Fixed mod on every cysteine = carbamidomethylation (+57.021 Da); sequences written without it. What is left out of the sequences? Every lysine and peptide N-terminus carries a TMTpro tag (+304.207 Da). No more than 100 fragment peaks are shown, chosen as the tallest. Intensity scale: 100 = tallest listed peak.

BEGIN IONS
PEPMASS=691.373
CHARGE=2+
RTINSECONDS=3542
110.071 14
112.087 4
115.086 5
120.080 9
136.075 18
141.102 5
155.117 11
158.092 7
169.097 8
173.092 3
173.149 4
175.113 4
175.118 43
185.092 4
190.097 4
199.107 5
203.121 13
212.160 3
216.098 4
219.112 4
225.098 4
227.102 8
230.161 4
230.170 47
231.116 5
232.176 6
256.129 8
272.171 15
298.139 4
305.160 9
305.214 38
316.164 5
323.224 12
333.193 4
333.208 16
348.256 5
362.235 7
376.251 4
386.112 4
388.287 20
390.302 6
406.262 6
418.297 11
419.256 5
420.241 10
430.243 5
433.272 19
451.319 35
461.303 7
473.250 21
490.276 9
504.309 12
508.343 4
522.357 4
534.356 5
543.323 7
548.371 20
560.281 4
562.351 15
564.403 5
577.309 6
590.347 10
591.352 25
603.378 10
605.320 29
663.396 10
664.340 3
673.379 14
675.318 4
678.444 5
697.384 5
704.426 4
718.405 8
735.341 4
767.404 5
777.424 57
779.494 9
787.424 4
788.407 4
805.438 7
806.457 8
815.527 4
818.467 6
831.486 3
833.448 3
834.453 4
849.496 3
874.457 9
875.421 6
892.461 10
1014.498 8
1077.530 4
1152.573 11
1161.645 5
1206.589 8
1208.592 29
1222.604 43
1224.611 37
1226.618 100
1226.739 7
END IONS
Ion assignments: 175.118 y_1+; 490.276 y_4+; 577.309 y_5+; 664.340 y_6+; 777.424 y_7+; 362.235 b_1+; 605.320 b_3+; 718.405 b_4+; 805.438 b_5+; 892.461 b_6+; 158.092 y_1-NH3+; 305.160 y_2-NH3+; 473.250 y_4-NH3+; 560.281 y_5-NH3+; 875.421 y_8-NH3+; 787.424 b_5-H2O+; 788.407 b_5-NH3+; 874.457 b_6-H2O+; 256.129 int(SPA); 316.164 int(PAF); 112.087 Imm-R-NH3; 120.080 Imm-F; 305.214 cleaved tag
Best candidate: GQDLSSPAFR (prob. 99%)
Modifications: only the fixed ones
Molecular formula: C54[13C]7H97N15[15N]2O19
Calculated mass: 1380.7322 Da
Matched intensity: 27%
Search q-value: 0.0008
Organism: Mus musculus

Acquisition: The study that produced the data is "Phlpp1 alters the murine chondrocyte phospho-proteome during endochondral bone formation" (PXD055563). The sample under study is from Mus musculus. Experimental condition: material: chondrocytes; extract: total protein (unenriched); fraction: 11. Proteins were digested with trypsin. Acquisition was done on Orbitrap Fusion Lumos.